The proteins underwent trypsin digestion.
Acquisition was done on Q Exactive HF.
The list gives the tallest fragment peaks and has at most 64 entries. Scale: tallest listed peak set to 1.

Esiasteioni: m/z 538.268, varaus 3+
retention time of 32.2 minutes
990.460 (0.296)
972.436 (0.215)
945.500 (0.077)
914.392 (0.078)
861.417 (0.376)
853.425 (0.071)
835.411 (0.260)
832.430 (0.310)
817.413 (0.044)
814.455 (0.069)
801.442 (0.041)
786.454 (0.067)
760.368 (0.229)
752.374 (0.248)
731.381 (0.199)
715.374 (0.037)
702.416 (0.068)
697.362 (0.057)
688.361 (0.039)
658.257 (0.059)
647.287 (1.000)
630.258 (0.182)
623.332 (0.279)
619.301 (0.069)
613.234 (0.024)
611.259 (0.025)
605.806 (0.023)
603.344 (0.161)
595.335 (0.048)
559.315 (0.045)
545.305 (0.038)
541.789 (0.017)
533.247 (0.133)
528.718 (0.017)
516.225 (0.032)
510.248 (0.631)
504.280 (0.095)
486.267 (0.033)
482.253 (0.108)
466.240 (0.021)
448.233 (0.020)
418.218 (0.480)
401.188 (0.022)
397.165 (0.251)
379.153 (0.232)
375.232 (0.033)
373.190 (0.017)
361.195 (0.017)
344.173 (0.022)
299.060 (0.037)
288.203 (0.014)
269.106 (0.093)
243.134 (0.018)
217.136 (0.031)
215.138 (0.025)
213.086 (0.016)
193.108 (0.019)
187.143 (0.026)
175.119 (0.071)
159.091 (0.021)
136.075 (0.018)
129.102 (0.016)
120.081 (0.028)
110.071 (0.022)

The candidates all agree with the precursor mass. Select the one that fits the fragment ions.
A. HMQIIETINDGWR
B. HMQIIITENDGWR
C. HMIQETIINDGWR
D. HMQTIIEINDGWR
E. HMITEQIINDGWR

A
How many b and y ions does each candidate match? 14 for A, 10 for B, 9 for C, 9 for D and 8 for E.

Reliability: 99%
Assigned peaks: 110.071 -> H immonium, 159.091 -> W immonium, 175.119 -> y1, 187.143 -> internal TI-CO, 215.138 -> internal TI, 243.134 -> internal IE, 269.106 -> b2, 344.173 -> y2-NH3, 361.195 -> y2, 373.190 -> internal MQI, 379.153 -> b3-H2O, 397.165 -> b3, 401.188 -> y3-NH3, 418.218 -> y3, 482.253 -> a4, 510.248 -> b4, 533.247 -> y4, 595.335 -> a5, 623.332 -> b5, 630.258 -> y5-NH3, 647.287 -> y5, 752.374 -> b6, 760.368 -> y6, 835.411 -> b7-H2O, 853.425 -> b7, 861.417 -> y7, 990.460 -> y8